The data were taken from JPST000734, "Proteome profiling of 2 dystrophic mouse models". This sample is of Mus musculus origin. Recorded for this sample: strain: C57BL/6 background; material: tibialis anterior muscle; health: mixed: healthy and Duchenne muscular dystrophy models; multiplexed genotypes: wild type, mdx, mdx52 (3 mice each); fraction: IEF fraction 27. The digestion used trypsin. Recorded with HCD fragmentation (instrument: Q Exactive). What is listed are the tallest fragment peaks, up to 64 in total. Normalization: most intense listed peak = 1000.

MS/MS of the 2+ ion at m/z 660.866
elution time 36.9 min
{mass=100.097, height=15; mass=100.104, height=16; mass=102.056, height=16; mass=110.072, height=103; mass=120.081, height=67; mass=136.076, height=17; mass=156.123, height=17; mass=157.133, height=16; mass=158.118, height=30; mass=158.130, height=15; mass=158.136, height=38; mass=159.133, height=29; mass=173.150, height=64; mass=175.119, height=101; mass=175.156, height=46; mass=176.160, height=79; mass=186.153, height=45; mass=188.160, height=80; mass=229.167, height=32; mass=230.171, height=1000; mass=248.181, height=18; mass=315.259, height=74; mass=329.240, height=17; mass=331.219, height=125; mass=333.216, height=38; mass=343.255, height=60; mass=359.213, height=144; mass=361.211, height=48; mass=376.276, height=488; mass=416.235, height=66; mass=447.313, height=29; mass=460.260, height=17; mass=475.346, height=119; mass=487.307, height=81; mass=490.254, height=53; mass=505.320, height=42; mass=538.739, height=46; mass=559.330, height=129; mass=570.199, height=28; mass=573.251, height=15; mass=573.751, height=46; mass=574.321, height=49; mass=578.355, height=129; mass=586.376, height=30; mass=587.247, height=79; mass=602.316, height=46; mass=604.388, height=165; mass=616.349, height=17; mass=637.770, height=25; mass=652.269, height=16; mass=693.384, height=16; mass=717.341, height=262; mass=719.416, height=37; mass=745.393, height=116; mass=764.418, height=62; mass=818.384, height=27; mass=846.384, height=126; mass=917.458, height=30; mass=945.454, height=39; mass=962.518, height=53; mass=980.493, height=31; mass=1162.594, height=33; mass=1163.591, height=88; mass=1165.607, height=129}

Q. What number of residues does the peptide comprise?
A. Number of residues: 7.

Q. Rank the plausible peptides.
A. [TMT6plex]-EGWDEVK[TMT6plex]
Est. probability: 99%
Other contenders: none

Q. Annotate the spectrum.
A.
376.28 → y1 +K[TMT6plex]
475.35 → y2 +V
604.39 → y3 +E
719.42 → y4 +D
962.52 → y6 +GW
359.21 → b1 +[TMT6plex]-E
416.24 → b2 +G
602.32 → b3 +W
717.34 → b4 +D
846.38 → b5 +E
945.45 → b6 +V
586.38 → y3-H2O
331.22 → a1
574.32 → a3
818.38 → a5
917.46 → a6
102.06 → imm. E
230.17 → intact tag

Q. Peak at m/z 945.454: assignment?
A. The ion at m/z 945.454 is b6, corresponding to the first 6 residues (EGWDEV), charge 1+.

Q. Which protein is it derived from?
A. Nebulin (Neb, A0A571BF58), residues 4699 to 4705.

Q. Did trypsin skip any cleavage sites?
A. There are none.

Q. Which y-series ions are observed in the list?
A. y1, y2, y3, y4 and y6.